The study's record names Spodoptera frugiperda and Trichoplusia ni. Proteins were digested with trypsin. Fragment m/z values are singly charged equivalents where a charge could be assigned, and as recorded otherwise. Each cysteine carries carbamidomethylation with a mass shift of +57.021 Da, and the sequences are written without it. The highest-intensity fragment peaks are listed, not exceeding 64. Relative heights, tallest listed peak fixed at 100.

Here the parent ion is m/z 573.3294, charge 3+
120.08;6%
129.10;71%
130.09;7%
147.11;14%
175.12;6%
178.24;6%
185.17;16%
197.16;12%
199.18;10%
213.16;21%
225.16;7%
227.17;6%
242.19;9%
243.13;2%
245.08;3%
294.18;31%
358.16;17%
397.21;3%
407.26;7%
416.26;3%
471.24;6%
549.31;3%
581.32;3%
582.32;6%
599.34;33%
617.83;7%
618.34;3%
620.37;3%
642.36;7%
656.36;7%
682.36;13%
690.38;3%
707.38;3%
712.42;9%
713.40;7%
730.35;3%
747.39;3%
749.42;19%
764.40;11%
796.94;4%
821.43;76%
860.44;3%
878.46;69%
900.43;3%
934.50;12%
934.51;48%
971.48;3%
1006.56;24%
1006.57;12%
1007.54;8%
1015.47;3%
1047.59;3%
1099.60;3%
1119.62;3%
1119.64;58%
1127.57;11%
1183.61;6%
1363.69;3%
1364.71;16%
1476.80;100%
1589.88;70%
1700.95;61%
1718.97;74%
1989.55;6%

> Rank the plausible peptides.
{"KIIEDLKEENVLFK": 0.99}

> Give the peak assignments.
120.08 is immonium F; 129.10 is y1-H2O; 130.09 is y1-NH3; 147.11 is y1; 185.17 is int(VL-CO); 199.18 is int(II-CO); 213.16 is int(VL); 225.16 is b2-NH3; 227.17 is int(II); 242.19 is b2; 243.13 is int(IE); 245.08 is int(ED); 294.18 is y2; 358.16 is int(IED); 407.26 is y3; 471.24 is int(IIED); 581.32 is b5-H2O; 599.34 is b5; 617.83 is y10²⁺; 620.37 is y5; 656.36 is b11²⁺; 682.36 is y11²⁺; 712.42 is b6; 749.42 is y6; 860.44 is y7-H2O; 878.46 is y7; 1006.56 is y8; 1119.64 is y9; 1363.69 is y11; 1476.80 is y12; 1589.88 is y13

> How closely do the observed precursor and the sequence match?
A theoretical m/z of 573.3293 puts the error at +0.1 ppm.